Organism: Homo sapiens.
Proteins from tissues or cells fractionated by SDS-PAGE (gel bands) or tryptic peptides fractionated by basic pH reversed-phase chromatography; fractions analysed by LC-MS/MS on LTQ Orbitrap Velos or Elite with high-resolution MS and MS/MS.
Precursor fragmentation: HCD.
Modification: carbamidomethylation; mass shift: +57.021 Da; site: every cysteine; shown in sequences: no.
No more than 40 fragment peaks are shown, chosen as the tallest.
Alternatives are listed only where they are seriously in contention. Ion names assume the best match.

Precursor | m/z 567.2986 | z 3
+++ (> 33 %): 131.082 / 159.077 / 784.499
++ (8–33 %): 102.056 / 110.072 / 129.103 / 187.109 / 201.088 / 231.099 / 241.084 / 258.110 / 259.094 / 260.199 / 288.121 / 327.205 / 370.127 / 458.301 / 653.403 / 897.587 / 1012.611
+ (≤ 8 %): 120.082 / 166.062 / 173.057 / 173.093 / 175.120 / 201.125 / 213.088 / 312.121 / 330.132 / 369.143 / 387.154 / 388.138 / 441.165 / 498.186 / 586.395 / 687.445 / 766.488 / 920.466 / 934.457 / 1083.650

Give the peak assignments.
- imm(E), 102.056
- a2+, 131.082
- b2+, 159.077
- internal AE-CO, 173.093
- internal AE, 201.088
- internal EE-CO, 231.099
- internal EE-H2O, 241.084
- internal AAD, 258.110
- internal EE, 259.094
- y2+, 260.199
- b3+, 288.121
- internal AEE-H2O, 312.121
- internal PTK, 327.205
- internal AEE, 330.132
- internal EEE-H2O, 370.127
- internal EAAD, 387.154
- internal EEE, 388.138
- y4+, 458.301
- y5+, 586.395
- internal PTKPTK, 653.403
- y6+, 687.445
- y7-H2O+, 766.488
- y7+, 784.499
- y8+, 897.587
- y9+, 1012.611
- y10+, 1083.650

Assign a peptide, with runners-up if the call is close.
SAEEEAADLPTKPTKI
How sure: very strong, 99%

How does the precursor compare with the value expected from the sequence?
Error +3.7 ppm vs. calculated m/z 567.2965.